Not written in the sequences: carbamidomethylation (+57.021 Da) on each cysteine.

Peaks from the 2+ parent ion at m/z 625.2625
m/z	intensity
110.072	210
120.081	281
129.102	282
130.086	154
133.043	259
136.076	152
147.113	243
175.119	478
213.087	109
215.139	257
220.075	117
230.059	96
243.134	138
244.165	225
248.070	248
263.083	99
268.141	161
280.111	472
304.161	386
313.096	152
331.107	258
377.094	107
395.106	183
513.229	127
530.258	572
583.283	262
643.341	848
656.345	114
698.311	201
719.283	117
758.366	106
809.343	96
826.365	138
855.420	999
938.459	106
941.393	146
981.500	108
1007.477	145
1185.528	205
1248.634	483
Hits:
1) CSM[Oxidation]PDIPEER - almost certain
Modifications: oxidation on M3 | Molecular formula: C49H80N14O20S2 | Calculated monoisotopic mass: 1248.5115 Da | Precursor mass error: -0.8 ppm | Share of listed intensity explained: 51% | Backbone bonds with an ion: 7 of 9 | Observed mass: 1248.510 Da
Marked peaks: 133.043 = a1+, 175.119 = y1+, 213.087 = PD internal, 220.075 = a2+, 230.059 = b2-H2O+, 248.070 = b2+, 304.161 = y2+, 331.107 = b3-CH4SO+, 377.094 = b3-H2O+, 395.106 = b3+, 513.229 = y4-NH3+, 530.258 = y4+, 643.341 = y5+, 758.366 = y6+, 855.420 = y7+, 938.459 = y8-CH4SO+

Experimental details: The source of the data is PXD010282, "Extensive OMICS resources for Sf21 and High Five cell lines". The study covers Spodoptera frugiperda and Trichoplusia ni. Experimental condition: strain: Sf21; material: cells; extract: tryptic peptides, high pH reversed-phase prefractionated; method: MaxQuant Andromeda peak list, HCD FTMS. Proteolytic enzyme: trypsin. Multiply charged fragments may be listed at their singly charged m/z, since the data were charge-deconvoluted.